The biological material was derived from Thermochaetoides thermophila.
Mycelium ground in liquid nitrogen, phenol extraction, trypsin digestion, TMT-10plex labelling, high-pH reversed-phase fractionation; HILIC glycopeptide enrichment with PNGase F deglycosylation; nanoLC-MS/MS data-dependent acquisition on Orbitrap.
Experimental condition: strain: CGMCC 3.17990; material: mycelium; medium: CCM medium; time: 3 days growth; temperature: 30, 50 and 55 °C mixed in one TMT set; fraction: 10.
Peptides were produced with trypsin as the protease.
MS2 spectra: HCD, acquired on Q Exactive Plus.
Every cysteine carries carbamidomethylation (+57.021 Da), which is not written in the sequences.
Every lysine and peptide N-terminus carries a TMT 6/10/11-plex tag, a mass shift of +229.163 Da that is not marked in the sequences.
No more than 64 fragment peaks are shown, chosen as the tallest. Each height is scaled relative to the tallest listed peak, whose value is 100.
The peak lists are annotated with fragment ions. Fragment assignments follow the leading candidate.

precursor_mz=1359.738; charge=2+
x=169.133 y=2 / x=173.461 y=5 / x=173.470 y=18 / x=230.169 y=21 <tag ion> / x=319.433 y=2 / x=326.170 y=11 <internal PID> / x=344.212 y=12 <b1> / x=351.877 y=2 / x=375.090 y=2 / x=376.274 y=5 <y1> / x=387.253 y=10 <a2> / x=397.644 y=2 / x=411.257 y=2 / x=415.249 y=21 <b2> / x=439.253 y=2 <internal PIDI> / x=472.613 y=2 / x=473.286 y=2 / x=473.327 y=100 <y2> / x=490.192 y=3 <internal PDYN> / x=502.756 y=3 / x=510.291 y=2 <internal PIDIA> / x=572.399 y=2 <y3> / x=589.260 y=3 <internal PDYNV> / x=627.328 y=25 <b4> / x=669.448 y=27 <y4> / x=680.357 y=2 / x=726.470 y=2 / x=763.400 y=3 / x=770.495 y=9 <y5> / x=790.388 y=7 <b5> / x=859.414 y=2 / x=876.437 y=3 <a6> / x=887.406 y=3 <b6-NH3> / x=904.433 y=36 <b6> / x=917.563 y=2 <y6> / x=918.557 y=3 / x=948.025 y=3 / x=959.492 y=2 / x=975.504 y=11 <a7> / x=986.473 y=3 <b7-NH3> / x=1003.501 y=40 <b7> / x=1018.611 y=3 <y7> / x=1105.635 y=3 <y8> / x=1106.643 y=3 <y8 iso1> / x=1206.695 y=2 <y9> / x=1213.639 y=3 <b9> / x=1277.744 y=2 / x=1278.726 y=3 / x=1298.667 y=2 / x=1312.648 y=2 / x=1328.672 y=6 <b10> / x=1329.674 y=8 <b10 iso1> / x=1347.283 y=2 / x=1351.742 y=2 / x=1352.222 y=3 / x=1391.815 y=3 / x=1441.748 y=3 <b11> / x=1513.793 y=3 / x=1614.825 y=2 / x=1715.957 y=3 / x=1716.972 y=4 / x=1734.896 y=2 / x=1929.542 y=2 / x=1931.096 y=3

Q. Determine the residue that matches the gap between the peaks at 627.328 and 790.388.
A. The peaks are 163.060 apart, matching tyrosine (Y) with residue mass 163.063.

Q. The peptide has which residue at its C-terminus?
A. Lysine [K].

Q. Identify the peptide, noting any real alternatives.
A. NAPDYNVPIDIATSTFTPVPK
Reliability: near certain

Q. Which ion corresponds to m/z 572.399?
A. Identity of m/z 572.399: y3 - the last 3 residues (VPK), charge 1+.

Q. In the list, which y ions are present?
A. y1, y2, y3, y4, y5, y6, y7, y8 and y9.

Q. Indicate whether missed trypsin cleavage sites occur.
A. Missed sites: 0.